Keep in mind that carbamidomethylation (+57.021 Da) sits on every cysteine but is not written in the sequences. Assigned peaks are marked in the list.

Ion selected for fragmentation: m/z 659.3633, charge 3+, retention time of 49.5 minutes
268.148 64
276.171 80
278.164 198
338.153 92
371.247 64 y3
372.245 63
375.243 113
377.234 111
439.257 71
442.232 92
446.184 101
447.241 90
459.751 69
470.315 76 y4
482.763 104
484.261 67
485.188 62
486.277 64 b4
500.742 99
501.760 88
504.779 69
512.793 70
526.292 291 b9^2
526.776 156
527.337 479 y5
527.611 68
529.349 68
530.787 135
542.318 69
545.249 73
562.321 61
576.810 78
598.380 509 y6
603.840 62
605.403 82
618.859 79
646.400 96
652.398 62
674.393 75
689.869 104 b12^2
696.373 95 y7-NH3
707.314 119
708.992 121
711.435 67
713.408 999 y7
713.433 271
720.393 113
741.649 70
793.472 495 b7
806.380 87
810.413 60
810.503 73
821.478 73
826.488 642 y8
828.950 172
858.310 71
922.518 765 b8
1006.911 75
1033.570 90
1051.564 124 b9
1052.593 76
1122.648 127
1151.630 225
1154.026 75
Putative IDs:
* IERSPPIEEVIDAGVVPR [fairly high]
PTMs: none
Precursor error: -2.9 ppm
Explained intensity: 49%
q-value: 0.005
Precursor neutral mass: 1975.068 Da
Specificity: one end was not made by the enzyme
Order taken from the database: I1-S4, P5-I7, V16-R18

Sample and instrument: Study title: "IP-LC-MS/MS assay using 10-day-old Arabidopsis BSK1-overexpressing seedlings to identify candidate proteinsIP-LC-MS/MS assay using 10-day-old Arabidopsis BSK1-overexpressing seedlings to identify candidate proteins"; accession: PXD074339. Sample species: Arabidopsis thaliana. Sample details: material: seedlings; time: 10 days; extract: anti-GFP immunoprecipitation. Peptides were generated by digestion with trypsin. Instrument: timsTOF Pro (fragmentation by CID).